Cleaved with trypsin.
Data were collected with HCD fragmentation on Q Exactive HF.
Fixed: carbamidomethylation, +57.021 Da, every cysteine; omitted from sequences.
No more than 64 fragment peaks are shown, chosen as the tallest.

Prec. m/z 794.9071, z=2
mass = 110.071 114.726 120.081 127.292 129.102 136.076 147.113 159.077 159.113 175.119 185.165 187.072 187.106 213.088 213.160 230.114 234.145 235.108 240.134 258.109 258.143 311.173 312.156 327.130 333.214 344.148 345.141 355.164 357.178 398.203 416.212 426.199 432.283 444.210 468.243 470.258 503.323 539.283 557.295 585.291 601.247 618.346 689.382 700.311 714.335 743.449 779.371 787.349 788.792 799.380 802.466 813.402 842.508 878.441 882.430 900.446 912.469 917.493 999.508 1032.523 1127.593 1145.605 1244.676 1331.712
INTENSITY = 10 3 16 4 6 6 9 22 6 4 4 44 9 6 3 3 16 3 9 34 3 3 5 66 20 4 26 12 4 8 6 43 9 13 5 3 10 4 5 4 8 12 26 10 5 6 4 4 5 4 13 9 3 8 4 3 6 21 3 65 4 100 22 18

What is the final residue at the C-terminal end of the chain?
Lysine, symbol K.

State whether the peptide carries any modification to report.
None.

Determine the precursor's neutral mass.
1587.800 Da, i.e. (m/z − 1.00728) × 2.

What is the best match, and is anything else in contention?
DAASVLDDIADAVVSK (prob. 99%)

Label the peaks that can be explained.
129.102 y1-H2O | 147.113 y1 | 159.077 a2 | 185.165 internal VL-CO | 187.072 b2 | 213.160 internal VL | 230.114 a3 | 234.145 y2 | 240.134 internal ASV-H2O | 258.109 b3 | 258.143 internal ASV | 327.130 b4-H2O | 333.214 y3 | 344.148 internal LDD | 345.141 b4 | 357.178 internal ADAV | 416.212 a5 | 426.199 b5-H2O | 432.283 y4 | 444.210 b5 | 503.323 y5 | 539.283 b6-H2O | 557.295 b6 | 618.346 y6 | 689.382 y7 | 787.349 b8 | 802.466 y8 | 882.430 b9-H2O | 917.493 y9 | 1032.523 y10 | 1127.593 y11-H2O | 1145.605 y11 | 1244.676 y12 | 1331.712 y13

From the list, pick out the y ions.
y1, y2, y3, y4, y5, y6, y7, y8, y9, y10, y11, y12 and y13.